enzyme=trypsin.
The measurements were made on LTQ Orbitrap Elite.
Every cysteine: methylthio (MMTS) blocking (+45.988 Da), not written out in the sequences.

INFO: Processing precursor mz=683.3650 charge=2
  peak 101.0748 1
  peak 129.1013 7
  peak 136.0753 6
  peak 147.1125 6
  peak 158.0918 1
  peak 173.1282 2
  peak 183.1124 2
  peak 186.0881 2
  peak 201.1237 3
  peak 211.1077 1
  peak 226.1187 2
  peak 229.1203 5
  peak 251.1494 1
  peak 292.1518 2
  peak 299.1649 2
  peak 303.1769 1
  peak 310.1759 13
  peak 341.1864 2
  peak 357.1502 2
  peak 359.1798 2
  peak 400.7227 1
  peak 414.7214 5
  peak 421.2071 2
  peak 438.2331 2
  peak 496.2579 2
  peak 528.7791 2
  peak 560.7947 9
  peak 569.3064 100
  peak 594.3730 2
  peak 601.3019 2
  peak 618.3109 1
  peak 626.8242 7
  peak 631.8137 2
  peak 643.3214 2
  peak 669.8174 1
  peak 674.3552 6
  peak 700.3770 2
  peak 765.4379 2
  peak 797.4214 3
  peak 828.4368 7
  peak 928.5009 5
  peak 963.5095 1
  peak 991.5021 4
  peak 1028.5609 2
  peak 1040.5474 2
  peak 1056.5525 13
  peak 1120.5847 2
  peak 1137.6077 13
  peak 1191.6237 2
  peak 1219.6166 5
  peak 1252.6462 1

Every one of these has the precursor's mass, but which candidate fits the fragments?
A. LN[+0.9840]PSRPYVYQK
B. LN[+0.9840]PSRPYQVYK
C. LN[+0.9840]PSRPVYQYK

LN[+0.9840]PSRPVYQYK, labeled C. How many b and y ions does each candidate match? 12 for A, 13 for B and 17 for C.

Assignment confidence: almost certain, 99%
Peak labels: 129.1013 -> y1-H2O, 136.0753 -> Imm-Y, 147.1125 -> y1, 201.1237 -> a2, 211.1077 -> b2-H2O, 229.1203 -> b2, 310.1759 -> y2, 421.2071 -> y3-NH3, 438.2331 -> y3, 528.7791 -> b9++, 560.7947 -> y9-NH3++, 569.3064 -> b5, 601.3019 -> y4, 618.3109 -> y10-NH3++, 626.8242 -> y10++, 674.3552 -> p-H2O++, 700.3770 -> y5, 765.4379 -> b7, 797.4214 -> y6, 928.5009 -> b8, 1028.5609 -> a9, 1040.5474 -> y8, 1056.5525 -> b9, 1120.5847 -> y9-NH3, 1137.6077 -> y9, 1191.6237 -> a10, 1219.6166 -> b10, 1252.6462 -> y10